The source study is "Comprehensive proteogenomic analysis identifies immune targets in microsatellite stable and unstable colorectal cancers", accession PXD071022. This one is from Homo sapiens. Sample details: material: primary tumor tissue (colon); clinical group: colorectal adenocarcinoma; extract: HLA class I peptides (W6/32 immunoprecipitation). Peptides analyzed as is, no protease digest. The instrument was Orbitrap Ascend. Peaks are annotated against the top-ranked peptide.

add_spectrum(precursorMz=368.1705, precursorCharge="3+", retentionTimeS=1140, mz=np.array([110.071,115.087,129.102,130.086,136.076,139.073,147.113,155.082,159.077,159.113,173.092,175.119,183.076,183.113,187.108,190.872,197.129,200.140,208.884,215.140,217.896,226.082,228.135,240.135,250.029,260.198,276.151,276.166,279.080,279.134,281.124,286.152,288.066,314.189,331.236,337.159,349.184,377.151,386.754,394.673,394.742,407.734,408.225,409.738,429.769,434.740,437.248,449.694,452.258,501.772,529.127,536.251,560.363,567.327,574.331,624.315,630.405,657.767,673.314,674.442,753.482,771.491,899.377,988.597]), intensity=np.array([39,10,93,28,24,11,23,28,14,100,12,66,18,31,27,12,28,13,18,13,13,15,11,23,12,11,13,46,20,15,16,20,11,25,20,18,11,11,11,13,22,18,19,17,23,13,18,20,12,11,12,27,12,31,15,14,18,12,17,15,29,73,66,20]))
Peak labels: H immonium at 110.071 | a2 at 159.113 | y1 at 175.119 | b2 at 187.108 | y2 at 276.166 | y5^2+ at 337.159 | y6^2+ at 394.673 | y7-H2O^2+ at 449.694 | y4 at 536.251 | y5 at 673.314 | y7-NH3 at 899.377
Assignment: SVQDHMETR 0.99
Monoisotopic mass: 1101.4873 Da; Precursor mass error: +2.1 ppm; Matched intensity: 30%; Bonds covered: 6 of 8; From protein: Tyrosine-protein kinase BAZ1B (BAZ1B, Q9UIG0); Taxon: Homo sapiens